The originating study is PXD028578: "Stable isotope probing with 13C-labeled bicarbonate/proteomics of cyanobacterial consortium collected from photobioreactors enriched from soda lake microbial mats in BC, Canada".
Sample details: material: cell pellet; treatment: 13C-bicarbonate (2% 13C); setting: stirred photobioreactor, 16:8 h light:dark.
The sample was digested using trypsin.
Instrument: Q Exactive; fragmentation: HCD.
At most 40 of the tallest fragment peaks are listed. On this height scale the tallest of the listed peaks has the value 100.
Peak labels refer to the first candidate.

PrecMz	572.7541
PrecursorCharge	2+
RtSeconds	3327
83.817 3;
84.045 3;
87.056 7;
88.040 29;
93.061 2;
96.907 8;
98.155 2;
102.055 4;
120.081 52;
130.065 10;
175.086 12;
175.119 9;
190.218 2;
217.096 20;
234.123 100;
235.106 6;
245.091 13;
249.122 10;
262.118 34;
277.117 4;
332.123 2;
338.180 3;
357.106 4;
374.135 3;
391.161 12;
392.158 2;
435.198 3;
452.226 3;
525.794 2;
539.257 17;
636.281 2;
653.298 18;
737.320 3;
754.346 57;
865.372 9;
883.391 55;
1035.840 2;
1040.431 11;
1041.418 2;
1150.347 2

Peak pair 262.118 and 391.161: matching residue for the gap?
For a gap of 129.043, the match is glutamate (E), with residue mass 129.043.

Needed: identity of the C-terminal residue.
That is arginine (R).

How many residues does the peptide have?
Peptide length = 9 residues.

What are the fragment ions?
175.119: y1 +R
338.180: y2 +Y
452.226: y3 +N
539.257: y4 +S
653.298: y5 +N
754.346: y6 +T
883.391: y7 +E
262.118: b2 +NF
391.161: b3 +E
435.198: y3-NH3
737.320: y6-NH3
865.372: y7-H2O
245.091: b2-NH3
374.135: b3-NH3
87.056: a1
234.123: a2
249.122: internal FE-CO
277.117: internal FE
84.045: imm E-H2O
102.055: imm E
120.081: imm F

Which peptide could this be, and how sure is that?
NFETNSNYR
Assignment confidence: 0.99
Alternatives: none found

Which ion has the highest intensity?
Peak at m/z 234.123, assigned a2: the first 2 residues (NF), charge 1+, minus CO.

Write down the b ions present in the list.
b2 and b3.

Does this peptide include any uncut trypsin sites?
No.

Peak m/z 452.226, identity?
For m/z 452.226, the assignment is y3: the last 3 residues (NYR), charge 1+.